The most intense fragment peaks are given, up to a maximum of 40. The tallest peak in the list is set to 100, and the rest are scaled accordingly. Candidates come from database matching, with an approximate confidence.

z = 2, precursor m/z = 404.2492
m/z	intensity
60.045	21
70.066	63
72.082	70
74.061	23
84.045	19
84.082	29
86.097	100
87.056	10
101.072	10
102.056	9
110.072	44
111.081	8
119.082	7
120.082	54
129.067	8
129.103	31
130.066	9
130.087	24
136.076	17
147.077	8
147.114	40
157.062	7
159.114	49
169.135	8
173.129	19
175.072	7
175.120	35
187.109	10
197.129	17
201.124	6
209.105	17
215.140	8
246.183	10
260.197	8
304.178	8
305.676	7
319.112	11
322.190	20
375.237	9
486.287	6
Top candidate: unknown

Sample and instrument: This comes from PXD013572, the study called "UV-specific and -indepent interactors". The sample was prepared from Homo sapiens. Experimental condition: strain: U2OS Flp-In/T-REx; material: cells, chromatin-enriched fraction; treatment: UV-C irradiation; dose: 20 J/m2; time: 1 h after UV; medium: DMEM with 10% fetal bovine serum. Digested with trypsin. MS instrument: Q Exactive | fragmentation: HCD.